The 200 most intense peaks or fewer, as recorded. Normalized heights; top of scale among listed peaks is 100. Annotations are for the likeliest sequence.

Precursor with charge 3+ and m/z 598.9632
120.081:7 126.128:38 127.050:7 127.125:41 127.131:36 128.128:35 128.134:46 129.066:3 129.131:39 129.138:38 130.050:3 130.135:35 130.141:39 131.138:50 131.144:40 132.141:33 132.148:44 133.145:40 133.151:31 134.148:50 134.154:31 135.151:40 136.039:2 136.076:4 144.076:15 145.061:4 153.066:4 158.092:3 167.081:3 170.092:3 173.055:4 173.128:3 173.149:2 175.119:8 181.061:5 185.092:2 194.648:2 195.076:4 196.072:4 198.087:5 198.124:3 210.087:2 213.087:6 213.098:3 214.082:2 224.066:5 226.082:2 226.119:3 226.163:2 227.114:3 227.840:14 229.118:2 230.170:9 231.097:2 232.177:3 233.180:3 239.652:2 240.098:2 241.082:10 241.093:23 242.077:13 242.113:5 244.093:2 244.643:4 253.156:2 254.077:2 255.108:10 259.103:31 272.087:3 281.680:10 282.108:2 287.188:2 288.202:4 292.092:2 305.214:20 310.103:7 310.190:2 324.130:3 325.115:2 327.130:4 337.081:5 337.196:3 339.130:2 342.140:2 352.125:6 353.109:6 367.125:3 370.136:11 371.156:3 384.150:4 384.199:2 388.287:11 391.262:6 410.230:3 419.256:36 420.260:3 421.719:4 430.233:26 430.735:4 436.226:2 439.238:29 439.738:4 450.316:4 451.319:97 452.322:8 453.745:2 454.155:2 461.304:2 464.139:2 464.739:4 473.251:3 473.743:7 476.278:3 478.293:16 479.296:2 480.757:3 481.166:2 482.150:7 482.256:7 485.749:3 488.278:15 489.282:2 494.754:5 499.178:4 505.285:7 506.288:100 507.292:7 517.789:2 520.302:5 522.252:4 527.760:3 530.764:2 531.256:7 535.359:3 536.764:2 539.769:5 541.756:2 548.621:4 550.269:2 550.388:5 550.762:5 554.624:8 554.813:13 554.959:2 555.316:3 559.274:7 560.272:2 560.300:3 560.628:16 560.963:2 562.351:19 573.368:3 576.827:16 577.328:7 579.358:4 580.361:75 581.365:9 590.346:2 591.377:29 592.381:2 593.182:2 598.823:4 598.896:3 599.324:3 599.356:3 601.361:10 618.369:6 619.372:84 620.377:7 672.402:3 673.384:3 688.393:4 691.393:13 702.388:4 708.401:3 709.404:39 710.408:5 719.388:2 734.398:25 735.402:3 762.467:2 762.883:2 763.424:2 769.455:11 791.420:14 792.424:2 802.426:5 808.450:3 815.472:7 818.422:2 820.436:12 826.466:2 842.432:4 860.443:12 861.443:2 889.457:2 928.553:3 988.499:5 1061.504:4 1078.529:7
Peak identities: 451.319: y1 +K[TMTpro], 226.163: y1++, 580.361: y2 +E, 709.404: y3 +E, 419.256: b1 +[TMTpro]-N, 506.288: b2 +S, 619.372: b3 +L, 734.398: b4 +D, 791.420: b5 +G, 562.351: y2-H2O, 281.680: y2-H2O++, 691.393: y3-H2O, 820.436: y4-NH3, 410.230: y4-H2O++, 453.745: y5-H3PO4++, 482.256: y6-H3PO4++, 1078.529: y7-H3PO4, 539.769: y7-H3PO4++, 488.278: b2-H2O, 601.361: b3-H2O, 860.443: b6-H3PO4, 988.499: b7-H3PO4, 391.262: a1, 478.293: a2, 591.377: a3, 763.424: a5, 145.061: DG-CO internal, 173.055: DG internal, 229.118: LD internal, 305.214: tag ion, 126.128: reporter, 127.125: reporter, 127.131: reporter, 128.128: reporter, 128.134: reporter, 129.131: reporter, 129.138: reporter, 130.135: reporter, 130.141: reporter, 131.138: reporter, 131.144: reporter, 132.141: reporter, 132.148: reporter, 133.145: reporter, 133.151: reporter, 134.148: reporter, 134.154: reporter, 135.151: reporter, 420.260: b1 M+1, 452.322: y1 M+1, 479.296: a2 M+1, 489.282: b2-H2O M+1, 507.292: b2 M+1, 581.365: y2 M+1, 592.381: a3 M+1, 620.377: b3 M+1, 710.408: y3 M+1, 735.402: b4 M+1, 792.424: b5 M+1, 861.443: b6-H3PO4 M+1
Likeliest peptide: [TMTpro]-NSLDGS[Phospho]QEEK[TMTpro] (prob. 99%)
Elemental formula: C59[13C]14H122N15[15N]4O30P | Calculated mass: 1793.8694 Da | Mass error: -0.9 ppm | Intensity explained: 67% | Bond coverage: 8 of 9 | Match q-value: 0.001 | Protein: Chromodomain-helicase-DNA-binding protein 7 (CHD7, Q9P2D1) | Taxon: Homo sapiens | Observed mass: 1793.868 Da

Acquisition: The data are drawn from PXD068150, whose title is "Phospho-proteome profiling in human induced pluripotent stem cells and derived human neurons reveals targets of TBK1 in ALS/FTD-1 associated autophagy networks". Taxon: Homo sapiens. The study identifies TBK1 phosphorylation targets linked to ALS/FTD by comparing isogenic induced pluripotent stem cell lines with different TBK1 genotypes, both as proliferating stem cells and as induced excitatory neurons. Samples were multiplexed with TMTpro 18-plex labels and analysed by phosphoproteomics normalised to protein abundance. The sample: method: TMTpro 18-plex, Orbitrap HCD MS2. Enzymatic digestion was performed using trypsin. MS2 fragmentation method: HCD.